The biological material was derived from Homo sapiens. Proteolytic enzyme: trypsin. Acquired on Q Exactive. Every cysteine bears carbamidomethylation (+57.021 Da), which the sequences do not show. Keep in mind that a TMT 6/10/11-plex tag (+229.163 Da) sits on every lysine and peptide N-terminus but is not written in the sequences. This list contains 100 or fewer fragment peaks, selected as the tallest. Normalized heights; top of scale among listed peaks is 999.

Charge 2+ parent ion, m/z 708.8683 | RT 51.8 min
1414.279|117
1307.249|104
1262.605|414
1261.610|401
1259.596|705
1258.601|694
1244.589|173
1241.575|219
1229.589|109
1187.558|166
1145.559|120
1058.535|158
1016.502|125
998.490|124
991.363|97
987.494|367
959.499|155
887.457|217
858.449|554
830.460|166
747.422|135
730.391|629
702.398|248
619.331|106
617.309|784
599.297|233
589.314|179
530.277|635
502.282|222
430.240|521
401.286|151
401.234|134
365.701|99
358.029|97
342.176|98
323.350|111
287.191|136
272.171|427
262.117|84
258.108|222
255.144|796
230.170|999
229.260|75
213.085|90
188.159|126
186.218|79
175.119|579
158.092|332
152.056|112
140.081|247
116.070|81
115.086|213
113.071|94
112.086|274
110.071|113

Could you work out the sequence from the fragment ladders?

Charge 2+ and m/z 708.8683 put the neutral mass of the precursor at 1415.722 Da.

Take water plus a proton (19.018) as the start and read the y series from the C-terminus:
y1 175.119: +156.101 = R
y2 272.171: +97.052 = P
y4 430.240: +158.069 = possibly A + S, or G + T (order not shown)
y 887.457: +457.217 = a gap, left open
y 1016.502: +129.045 = E
Last y ion to whole peptide (MH+): 400.23 = possibly G + N, after taking off the terminal +229.16 (order not shown)

In the b series, reading runs from the N-terminus and begins at a proton (1.007):
b1 287.191: +286.184 = G with the terminal +229.16
b 401.234: +114.043 = a mass that would fit N, or G + G
b 530.277: +129.043 = E
b 617.309: +87.032 = S
b 730.391: +113.082 = L/I
b 858.449: +128.058 = Q
b 987.494: +129.045 = E
b 1058.535: +71.041 = A
b 1145.559: +87.024 = S
From the last b ion up to MH+ less water: 253.16 = possibly P + R (order not shown)

Result: G<gap 114.043>ESLQEASPR, incomplete where a mass is shown. L is written for L/I.

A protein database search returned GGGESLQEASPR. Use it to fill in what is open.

114.043: GG, 114.043 by calculation
Whole peptide: calculated 1415.721 Da, measured 1415.722.

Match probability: 99%
Fragment ions: 230.170 is intact tag, 255.144 is y2-NH3, 617.309 is b5, 530.277 is b4, 730.391 is b6, 175.119 is y1, 858.449 is b7, 430.240 is y4, 272.171 is y2, 987.494 is b8, 158.092 is y1-NH3, 112.086 is immonium R-NH3, 702.398 is a6, 599.297 is b5-H2O, 258.108 is internal QE, 502.282 is a4, 887.457 is y8, 589.314 is a5, 830.460 is a7, 1058.535 is b9, 959.499 is a8, 287.191 is b1, 401.234 is b3, 1016.502 is y9, 998.490 is y9-H2O, 1145.559 is b10, 342.176 is y3-NH3